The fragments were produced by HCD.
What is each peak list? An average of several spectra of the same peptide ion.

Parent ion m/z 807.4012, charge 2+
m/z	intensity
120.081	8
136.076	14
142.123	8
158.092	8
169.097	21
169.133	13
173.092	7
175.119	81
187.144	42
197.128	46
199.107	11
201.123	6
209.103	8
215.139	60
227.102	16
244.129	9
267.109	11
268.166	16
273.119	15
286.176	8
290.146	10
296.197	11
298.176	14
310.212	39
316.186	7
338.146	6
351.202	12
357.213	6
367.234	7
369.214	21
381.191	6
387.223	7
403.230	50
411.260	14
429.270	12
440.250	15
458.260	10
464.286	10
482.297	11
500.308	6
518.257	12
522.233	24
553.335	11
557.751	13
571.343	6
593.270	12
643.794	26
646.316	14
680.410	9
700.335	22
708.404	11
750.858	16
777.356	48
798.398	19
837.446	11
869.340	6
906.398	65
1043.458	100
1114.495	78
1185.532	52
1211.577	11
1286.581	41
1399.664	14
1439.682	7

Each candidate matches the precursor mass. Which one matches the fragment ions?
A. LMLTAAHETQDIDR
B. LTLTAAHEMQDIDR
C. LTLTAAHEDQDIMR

Option B, LTLTAAHEMQDIDR.

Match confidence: very strong
Explained peaks: y8 = 1043.458, y1 = 175.119, y9 = 1114.495, y7 = 906.398, b2 = 215.139, y10 = 1185.532, y3 = 403.230, y6 = 777.356, b2-18 = 197.128, a2 = 187.144, y11 = 1286.581, b3-18 = 310.212, y11^2 = 643.794, y8^2 = 522.233, y12^2 = 700.335, prec-18^2 = 798.398, y13^2 = 750.858, int LTA-18 = 268.166, y2-17 = 273.119, y12 = 1399.664, int TLT-18 = 298.176, b4-18 = 411.260, y5 = 646.316, y9^2 = 557.751, y4 = 518.257, y10^2 = 593.270, b4 = 429.270, int HE = 267.109, b11 = 1211.577, b5-18 = 482.297, b7 = 708.404, b8 = 837.446, b6-18 = 553.335, y2 = 290.146, a7 = 680.410, int TAA = 244.129, int AH = 209.103, int LTA = 286.176, y1-17 = 158.092, int TA = 173.092, int TLT = 316.186, int TLTA = 387.223, b13 = 1439.682, b5 = 500.308, int TAAH = 381.191, b6 = 571.343, int AHE = 338.146, int LTAA = 357.213